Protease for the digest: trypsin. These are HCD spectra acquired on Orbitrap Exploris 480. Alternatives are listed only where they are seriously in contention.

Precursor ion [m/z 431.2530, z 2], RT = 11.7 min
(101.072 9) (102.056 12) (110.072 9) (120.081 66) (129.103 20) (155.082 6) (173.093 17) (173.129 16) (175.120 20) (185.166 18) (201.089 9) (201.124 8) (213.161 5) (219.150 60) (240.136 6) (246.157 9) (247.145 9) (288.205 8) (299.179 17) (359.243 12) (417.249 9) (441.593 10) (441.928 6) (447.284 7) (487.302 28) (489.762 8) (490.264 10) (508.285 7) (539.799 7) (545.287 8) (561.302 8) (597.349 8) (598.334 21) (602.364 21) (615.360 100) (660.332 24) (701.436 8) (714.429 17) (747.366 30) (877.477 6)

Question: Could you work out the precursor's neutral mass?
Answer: A neutral mass of 860.491 Da follows from (m/z − 1.00728) × 2.

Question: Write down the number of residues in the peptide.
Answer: It contains 7 residues.

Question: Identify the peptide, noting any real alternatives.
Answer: FVQQLAR (confidence 0.99)

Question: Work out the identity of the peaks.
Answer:
615.360,y(5)+
120.081,imm F
219.150,a(2)+
487.302,y(4)+
598.334,b(5)-H2O+
175.120,y(1)+
714.429,y(6)+
359.243,y(3)+
101.072,imm Q
247.145,b(2)+
246.157,y(2)+

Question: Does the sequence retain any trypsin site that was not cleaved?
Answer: Zero.